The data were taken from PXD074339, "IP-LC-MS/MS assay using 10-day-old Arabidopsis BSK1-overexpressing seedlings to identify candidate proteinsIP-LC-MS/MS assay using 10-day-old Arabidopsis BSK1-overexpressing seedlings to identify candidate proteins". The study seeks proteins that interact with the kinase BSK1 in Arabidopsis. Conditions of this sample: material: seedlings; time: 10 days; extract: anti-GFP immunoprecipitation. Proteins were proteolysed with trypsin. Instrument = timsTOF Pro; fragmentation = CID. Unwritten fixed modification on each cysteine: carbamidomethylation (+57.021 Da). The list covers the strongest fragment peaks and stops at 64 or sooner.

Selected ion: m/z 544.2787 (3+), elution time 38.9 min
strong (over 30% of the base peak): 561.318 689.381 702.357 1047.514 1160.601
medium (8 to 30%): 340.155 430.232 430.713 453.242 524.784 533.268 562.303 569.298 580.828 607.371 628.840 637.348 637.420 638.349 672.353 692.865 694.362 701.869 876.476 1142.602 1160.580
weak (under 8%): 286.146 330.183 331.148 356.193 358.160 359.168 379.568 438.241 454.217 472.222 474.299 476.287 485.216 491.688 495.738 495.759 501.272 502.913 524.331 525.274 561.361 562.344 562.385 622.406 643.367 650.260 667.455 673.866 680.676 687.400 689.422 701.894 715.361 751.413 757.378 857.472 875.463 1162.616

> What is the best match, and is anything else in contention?
EVELLGDWQSGGRGK
Posterior probability: 0.99
Other possibilities: none in contention

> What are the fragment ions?
286.15	internal LGD
340.16	b3-H2O
453.24	b4-H2O
501.27	y14+++
561.32	y6
628.84	y12-NH3++
637.35	y12++
672.35	y7-NH3
689.38	y7
692.87	y13-H2O++
701.87	y13++
751.41	y14++
875.46	y8
1047.51	y10
1142.60	y11-H2O
1160.60	y11